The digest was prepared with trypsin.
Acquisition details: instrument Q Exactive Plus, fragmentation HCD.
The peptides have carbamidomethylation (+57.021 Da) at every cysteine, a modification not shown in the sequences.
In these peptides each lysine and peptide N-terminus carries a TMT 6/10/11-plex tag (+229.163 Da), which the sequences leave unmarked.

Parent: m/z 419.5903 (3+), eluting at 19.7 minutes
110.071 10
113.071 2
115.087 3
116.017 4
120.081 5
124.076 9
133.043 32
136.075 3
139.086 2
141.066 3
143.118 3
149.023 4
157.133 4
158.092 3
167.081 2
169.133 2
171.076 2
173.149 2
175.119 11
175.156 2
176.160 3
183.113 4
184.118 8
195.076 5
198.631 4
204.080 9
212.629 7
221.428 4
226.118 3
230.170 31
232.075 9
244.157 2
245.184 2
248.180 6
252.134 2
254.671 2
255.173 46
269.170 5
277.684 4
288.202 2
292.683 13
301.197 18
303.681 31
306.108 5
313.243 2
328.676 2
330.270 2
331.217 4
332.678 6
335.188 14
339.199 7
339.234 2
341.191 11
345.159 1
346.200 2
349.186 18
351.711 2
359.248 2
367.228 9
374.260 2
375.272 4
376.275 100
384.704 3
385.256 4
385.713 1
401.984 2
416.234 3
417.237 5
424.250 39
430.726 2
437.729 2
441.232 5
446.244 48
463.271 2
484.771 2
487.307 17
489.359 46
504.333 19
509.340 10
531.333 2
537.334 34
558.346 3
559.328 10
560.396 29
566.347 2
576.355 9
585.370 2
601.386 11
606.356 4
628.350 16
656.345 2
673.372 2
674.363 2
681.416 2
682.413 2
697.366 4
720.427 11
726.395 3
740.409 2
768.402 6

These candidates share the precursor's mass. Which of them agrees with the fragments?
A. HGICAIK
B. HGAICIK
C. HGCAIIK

The answer is A. Count of matched b and y ions: 15 for A, 9 for B and 9 for C.

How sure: 0.99
Fragment annotation: y1+ at 376.275, y2+ at 489.359, b2+ at 424.250, b3+ at 537.334, imm(C(cam)) at 133.043, intact tag at 230.170, y3+ at 560.396, b4++ at 349.186, y4+ at 720.427, a3+ at 509.340, imm(H) at 110.071, b1+ at 367.228, b1++ at 184.118, b2++ at 212.629, b5+ at 768.402, b3++ at 269.170, b4+ at 697.366, b5++ at 384.704, y1-NH3+ at 359.248, y2++ at 245.184, a5+ at 740.409, a1+ at 339.234, internal ICA at 345.159